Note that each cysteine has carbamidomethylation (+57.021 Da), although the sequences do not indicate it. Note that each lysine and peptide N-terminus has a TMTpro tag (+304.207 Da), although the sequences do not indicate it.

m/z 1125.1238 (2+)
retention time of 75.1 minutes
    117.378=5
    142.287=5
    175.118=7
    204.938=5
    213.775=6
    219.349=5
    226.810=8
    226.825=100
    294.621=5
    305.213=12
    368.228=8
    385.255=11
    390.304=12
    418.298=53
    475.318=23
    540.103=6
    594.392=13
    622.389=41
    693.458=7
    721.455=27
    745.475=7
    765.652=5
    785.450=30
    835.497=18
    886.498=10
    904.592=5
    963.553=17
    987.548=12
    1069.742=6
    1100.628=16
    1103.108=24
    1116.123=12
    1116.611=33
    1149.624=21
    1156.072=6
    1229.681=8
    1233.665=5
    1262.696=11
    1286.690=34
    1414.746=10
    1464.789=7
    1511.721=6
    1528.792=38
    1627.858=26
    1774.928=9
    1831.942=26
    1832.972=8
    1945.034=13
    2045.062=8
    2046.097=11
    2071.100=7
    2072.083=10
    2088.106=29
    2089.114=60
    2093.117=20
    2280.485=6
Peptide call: LGFVNQGEITTPTTTPIR, probability 99%
Modifications: only the fixed ones | Molecular formula: C94[13C]7H166N24[15N]2O31 | Mass error: -2.6 ppm | Bonds covered: 13 of 17 | Residues the ladder does not order: P12-T15, P16-I17
Peak identities:
y(1)+	175.12
y(3)+	385.26
y(7)+	785.45
y(8)+	886.50
y(9)+	987.55
y(10)+	1100.63
y(11)+	1229.68
y(12)+	1286.69
y(13)+	1414.75
y(14)+	1528.79
y(15)+	1627.86
y(16)+	1774.93
y(17)+	1831.94
b(1)+	418.30
b(2)+	475.32
b(3)+	622.39
b(4)+	721.46
b(5)+	835.50
b(6)+	963.55
b(8)+	1149.62
b(9)+	1262.70
b(11)+	1464.79
y(3)-NH3+	368.23
b(16)-NH3+	1945.03
a(1)+	390.30
a(3)+	594.39
a(4)+	693.46
p-H2O++	1116.12
p-NH3++	1116.61
tag ion	305.21

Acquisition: The digest was prepared with trypsin. The instrument was Orbitrap Fusion Lumos.